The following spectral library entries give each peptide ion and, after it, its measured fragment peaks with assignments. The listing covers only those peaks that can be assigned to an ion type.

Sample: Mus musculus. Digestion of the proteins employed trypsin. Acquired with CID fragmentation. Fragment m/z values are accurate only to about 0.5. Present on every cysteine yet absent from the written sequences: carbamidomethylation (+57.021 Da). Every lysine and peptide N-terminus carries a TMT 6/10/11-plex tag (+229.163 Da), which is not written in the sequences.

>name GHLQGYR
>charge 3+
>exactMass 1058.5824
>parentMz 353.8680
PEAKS
    (175.14 29) <y1>
    (212.65 106) <b2++>
    (262.20 26) <y4++>
    (269.22 104) <b3++>
    (287.28 23) <b1>
    (318.82 431) <y5++>
    (333.28 348) <b4++>
    (338.15 24) <y2>
    (348.15 326) <precursor-H2O+++>
    (361.74 33) <b5++>
    (395.16 577) <y3>
    (396.14 135) <y3 iso1>
    (424.26 1000) <b2>
    (523.29 496) <y4>
    (537.18 134) <b3>
    (538.18 16) <b3 iso1>
    (636.20 54) <y5>
Confidence in the match: 99%

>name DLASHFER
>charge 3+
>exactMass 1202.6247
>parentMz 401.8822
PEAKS
    (175.09 109) <y1>
    (294.69 568) <y4++>
    (304.13 121) <y2>
    (329.21 106) <y5-H2O++>
    (338.18 279) <y5++>
    (345.14 405) <b1>
    (368.18 208) <b5-H2O++>
    (373.57 56) <y6++>
    (377.22 405) <b5++>
    (395.89 1000) <precursor-H2O+++>
    (421.16 56) <y7-H2O++>
    (430.27 453) <y7++ or a2>
    (451.14 894) <y3>
    (452.20 99) <y3 iso1>
    (458.18 273) <b2>
    (515.13 186) <b7++>
    (529.24 312) <b3>
    (588.30 195) <y4>
    (675.12 109) <y5>
Confidence in the match: 99%

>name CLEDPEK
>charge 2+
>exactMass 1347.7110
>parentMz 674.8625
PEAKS
    (376.34 111) <y1>
    (390.22 42) <b1>
    (503.28 34) <b2>
    (602.34 1000) <y3>
    (603.28 82) <y3 iso1>
    (632.22 83) <b3>
    (633.13 14) <b3 iso1>
    (666.16 204) <precursor-H2O++>
    (717.48 59) <y4>
    (747.20 990) <b4>
    (748.29 122) <b4 iso1>
    (846.33 33) <y5>
    (959.48 42) <y6>
    (973.43 70) <b6>
Confidence in the match: 99%